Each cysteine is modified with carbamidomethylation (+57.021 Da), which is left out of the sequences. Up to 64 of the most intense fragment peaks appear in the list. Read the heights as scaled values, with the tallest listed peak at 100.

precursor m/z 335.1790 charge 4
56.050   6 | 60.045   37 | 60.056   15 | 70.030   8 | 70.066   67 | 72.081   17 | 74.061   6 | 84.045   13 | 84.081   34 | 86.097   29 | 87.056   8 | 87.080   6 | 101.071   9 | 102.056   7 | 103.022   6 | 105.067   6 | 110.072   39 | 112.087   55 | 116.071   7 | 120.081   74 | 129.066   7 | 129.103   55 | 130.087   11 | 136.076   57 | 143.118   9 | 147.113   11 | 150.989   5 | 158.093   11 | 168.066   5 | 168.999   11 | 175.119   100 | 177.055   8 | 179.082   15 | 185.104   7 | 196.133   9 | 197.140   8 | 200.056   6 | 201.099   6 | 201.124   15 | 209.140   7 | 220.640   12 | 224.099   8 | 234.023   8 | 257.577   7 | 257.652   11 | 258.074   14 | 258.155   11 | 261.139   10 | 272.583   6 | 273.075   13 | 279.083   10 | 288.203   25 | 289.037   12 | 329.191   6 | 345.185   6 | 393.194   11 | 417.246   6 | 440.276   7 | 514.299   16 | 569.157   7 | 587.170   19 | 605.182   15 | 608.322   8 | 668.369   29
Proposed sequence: SQQTHKNPELR (highly likely)
Chemical formula: C55H92N20O19 | Error: +1.6 ppm | Source protein: Adenylyl cyclase-associated protein (SRV2, P17555) | Position in protein: 330-340 | Taxon: Saccharomyces cerevisiae | Neutral mass: 1336.687 Da | Stretches of unproven order: S1-N7
Marked peaks: a1 = 60.05, imm. P = 70.07, imm. T = 74.06, imm. E-H2O = 84.05, imm. K-NH3 = 84.08, imm. L/I = 86.10, imm. N = 87.06, imm. Q = 101.07, imm. E = 102.06, imm. H = 110.07, imm. R-NH3 = 112.09, y1-NH3 = 158.09, y1 = 175.12, y4 2+ = 257.65, y2 = 288.20, y3 = 417.25, y4 = 514.30

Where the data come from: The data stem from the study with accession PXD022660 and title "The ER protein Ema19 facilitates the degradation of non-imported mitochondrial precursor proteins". Species in the dataset: Chlamydomonas reinhardtii and Saccharomyces cerevisiae. Recorded for this sample: material: cell lysate; medium: full medium with 2% glucose; extract: GFP-Trap co-immunoprecipitation, on-bead tryptic digest. Proteins were proteolysed with trypsin. Data were collected on Q Exactive HF. Note that fragments of known charge are reported as if singly charged.